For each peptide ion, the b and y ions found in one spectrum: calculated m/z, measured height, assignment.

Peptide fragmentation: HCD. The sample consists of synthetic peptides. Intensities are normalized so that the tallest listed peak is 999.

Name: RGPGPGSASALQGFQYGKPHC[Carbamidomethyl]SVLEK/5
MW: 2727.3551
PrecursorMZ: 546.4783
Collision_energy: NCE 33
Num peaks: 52
147.113 139 y1
214.130 51 b2
233.132 20 b5²⁺
261.643 71 b6²⁺
276.155 54 y2
305.159 178 b7²⁺
311.183 12 b3
340.677 32 b8²⁺
368.204 999 b4
384.193 40 b9²⁺
389.239 87 y3
419.712 26 b10²⁺
436.718 35 y7²⁺
439.892 15 y11³⁺
476.254 38 b11²⁺
485.245 173 y8²⁺
488.308 20 y4
522.278 329 b6
531.601 22 y13³⁺
540.283 18 b12²⁺
549.292 33 y9²⁺
550.608 77 y14³⁺
568.794 28 b13²⁺
575.340 45 y5
577.803 174 y10²⁺
587.301 192 b18³⁺
593.294 98 y15³⁺
609.310 259 b7
619.652 52 b19³⁺
630.989 121 y16³⁺
654.668 19 y17³⁺
659.335 320 y11²⁺
680.347 153 b8
683.679 34 y18³⁺
706.357 21 b15²⁺
707.358 22 y19³⁺
723.364 125 y12²⁺
735.371 62 y6
736.369 33 y20³⁺
767.379 51 b9
796.898 76 y13²⁺
816.400 40 b17²⁺
825.409 411 y14²⁺
838.417 115 b10
872.429 58 y7
880.447 38 b18²⁺
889.438 139 y15²⁺
945.980 81 y16²⁺
951.501 52 b11
969.482 279 y8
1154.599 47 y10
1317.662 28 y11

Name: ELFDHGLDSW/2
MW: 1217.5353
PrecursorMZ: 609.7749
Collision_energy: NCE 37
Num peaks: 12
205.097 999 y1
243.134 114 b2
292.129 416 y2
505.229 21 b4
642.288 120 b5
699.310 209 b6
714.321 84 y6
812.394 79 b7
829.348 44 y7
927.421 218 b8
976.416 113 y8
1014.453 75 b9

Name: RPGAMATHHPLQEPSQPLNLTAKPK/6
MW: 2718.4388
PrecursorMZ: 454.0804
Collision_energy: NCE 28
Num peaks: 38
147.113 28 y1
244.166 239 y2
254.161 35 b2
257.134 7 b5²⁺
272.676 16 y5²⁺
292.652 13 b6²⁺
311.183 70 b3
327.875 212 y9³⁺
343.176 7 b7²⁺
372.261 61 y3
382.220 216 b4
386.240 42 y7²⁺
390.538 29 b11³⁺
411.706 18 b8²⁺
433.224 273 b12³⁺
442.782 64 y8²⁺
443.298 144 y4
476.238 653 b13³⁺
480.235 189 b9²⁺
491.308 999 y9²⁺
508.589 195 b14³⁺
513.260 55 b5
528.761 37 b10²⁺
537.600 95 b15³⁺
544.345 210 y5
584.297 26 b6
585.303 266 b11²⁺
649.333 322 b12²⁺
650.332 82 b18³⁺
657.429 80 y6
685.345 14 b7
713.854 542 b13²⁺
771.472 229 y7
805.896 16 b15²⁺
822.404 67 b8
884.556 62 y8
959.463 67 b9
981.609 9 y9

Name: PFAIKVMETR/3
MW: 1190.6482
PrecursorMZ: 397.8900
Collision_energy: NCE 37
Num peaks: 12
175.119 589 y1
245.128 483 b2
276.167 971 y2
316.166 612 b3
382.210 141 y6²⁺
405.209 277 y3
429.250 38 b4
536.250 946 y4
635.318 999 y5
763.413 628 y6
876.497 162 y7
947.534 40 y8

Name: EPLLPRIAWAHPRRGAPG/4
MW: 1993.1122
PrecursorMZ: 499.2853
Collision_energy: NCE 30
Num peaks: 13
173.092 53 y2
355.706 9 y7²⁺
424.236 4 y8²⁺
459.754 12 y9²⁺
482.273 12 y13³⁺
514.624 999 y14³⁺
552.318 236 y15³⁺
552.794 21 y10²⁺
584.337 13 b15³⁺
588.313 20 y11²⁺
590.013 187 y16³⁺
622.364 11 y17³⁺
644.855 24 y12²⁺